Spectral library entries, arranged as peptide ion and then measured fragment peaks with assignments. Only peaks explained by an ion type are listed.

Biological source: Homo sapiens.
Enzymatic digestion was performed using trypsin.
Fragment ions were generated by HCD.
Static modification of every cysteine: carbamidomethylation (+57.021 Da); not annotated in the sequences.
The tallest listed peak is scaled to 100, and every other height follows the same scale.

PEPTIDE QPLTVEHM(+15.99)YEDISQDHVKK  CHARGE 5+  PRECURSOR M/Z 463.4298
102.055 : 24 Imm-E, 110.072 : 23 Imm-H, 129.103 : 57 y(1)-H2O, 130.087 : 26 y(1)-NH3, 136.076 : 40 Imm-Y, 147.113 : 32 y(1),
173.129 : 12 TV-CO internal, 201.124 : 46 TV internal, 208.108 : 15 b(2)-H2O, 209.092 : 22 b(2)-NH3, 216.098 : 11 SQ internal, 253.094 : 11 DH internal,
275.208 : 16 y(2), 352.162 : 14 DHV internal, 368.709 : 10 y(6)-H2O++, 369.200 : 12 y(6)-NH3++, 374.277 : 10 y(3), 394.209 : 22 b(7)-H2O++,
412.225 : 23 y(7)-H2O++, 421.230 : 100 y(7)++, 423.222 : 17 b(4)-NH3, 467.727 : 42 b(8)-H2O++, 468.184 : 12 SQDH internal, 477.772 : 11 y(8)++,
511.336 : 15 y(4), 535.290 : 23 y(9)++, 549.258 : 22 y(13)+++, 613.779 : 11 b(10)-H2O++, 626.362 : 24 y(5), 671.293 : 27 b(11)-H2O++,
841.453 : 30 y(7)
Confidence: 0.99

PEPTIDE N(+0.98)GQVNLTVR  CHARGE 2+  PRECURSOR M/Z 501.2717
145.061 : 12 a(2), 158.092 : 6 y(1)-NH3, 173.056 : 17 b(2), 175.119 : 43 y(1), 273.119 : 8 a(3), 274.188 : 10 y(2),
283.104 : 17 b(3)-H2O, 301.114 : 36 b(3), 327.203 : 5 VNL internal, 375.235 : 29 y(3), 406.242 : 10 y(7)-H2O++, 488.319 : 30 y(4),
585.336 : 9 y(5)-NH3, 602.362 : 100 y(5), 701.431 : 70 y(6), 812.463 : 9 y(7)-NH3, 829.491 : 7 y(7), 869.485 : 7 y(8)-NH3,
886.511 : 9 y(8)
Confidence: 0.99

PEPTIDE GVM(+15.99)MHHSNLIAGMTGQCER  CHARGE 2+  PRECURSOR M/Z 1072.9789
110.071 : 5 Imm-H, 129.102 : 2 a(2), 175.119 : 14 y(1), 275.125 : 2 HH internal, 304.132 : 4 b(3), 464.190 : 2 y(3),
508.231 : 7 b(5)-CH4SO, 544.237 : 12 a(5), 572.233 : 11 b(5), 645.290 : 7 b(6)-CH4SO, 649.270 : 4 y(5), 681.294 : 5 a(6),
709.291 : 12 b(6), 732.323 : 3 b(7)-CH4SO, 750.320 : 9 y(6), 778.354 : 2 y(14)-H2O++, 787.360 : 5 y(14)++, 787.860 : 7 y(14)++ 13C,
846.366 : 2 b(8)-CH4SO, 855.889 : 8 y(15)++, 881.359 : 2 y(7), 892.347 : 2 b(8)-H2O, 910.361 : 2 b(8), 938.380 : 16 y(8),
959.446 : 5 b(9)-CH4SO, 962.925 : 5 y(17)-CH4SO++, 994.929 : 2 y(17)++, 995.427 : 5 y(17)++ 13C, 1009.420 : 29 y(9), 1023.453 : 9 b(9),
1040.978 : 100 precursor-CH4SO++, 1063.967 : 9 precursor-H2O++, 1064.469 : 18 precursor-NH3++, 1122.499 : 12 y(10), 1136.521 : 6 b(10), 1143.565 : 3 b(11)-CH4SO,
1207.565 : 2 b(11), 1235.578 : 7 y(11), 1349.633 : 12 y(12), 1436.663 : 30 y(13), 1573.721 : 21 y(14), 1710.776 : 2 y(15)
Confidence: 0.95

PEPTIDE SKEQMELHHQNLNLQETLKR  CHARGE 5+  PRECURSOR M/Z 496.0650
110.073 : 22 Imm-H, 175.120 : 29 y(1), 200.141 : 27 y(3)-NH3++, 216.136 : 25 b(2), 228.137 : 15 NL internal, 259.179 : 15 y(4)++,
303.217 : 20 y(2), 327.168 : 15 b(3)-H2O, 378.724 : 14 y(6)-H2O++, 379.218 : 35 y(6)-NH3++, 387.731 : 23 y(6)++, 416.302 : 26 y(3),
416.867 : 13 b(10)+++, 444.272 : 60 y(7)++, 454.883 : 48 b(11)+++, 473.238 : 20 b(4), 492.660 : 40 precursor-NH3^5, 492.781 : 20 y(8)-NH3++,
492.860 : 22 precursor-NH3^5 13C, 493.063 : 15 precursor-NH3^5 13C2, 493.265 : 31 precursor-NH3^5 13C3, 501.294 : 100 y(8)++, 517.349 : 45 y(4), 530.594 : 23 b(13)+++,
544.301 : 21 y(13)+++, 544.636 : 32 y(13)+++ 13C, 560.767 : 23 b(9)++, 604.280 : 15 b(5), 624.797 : 27 b(10)++, 625.011 : 21 y(15)+++,
628.379 : 13 y(5)-H2O, 646.394 : 90 y(5), 668.692 : 12 y(16)+++, 681.819 : 86 b(11)++, 733.320 : 13 b(6), 738.361 : 15 b(12)++,
747.418 : 18 y(12)++, 757.432 : 17 y(6)-NH3, 774.454 : 70 y(6), 795.378 : 19 b(13)++, 887.536 : 14 y(7), 983.469 : 12 b(8)
Confidence: 0.99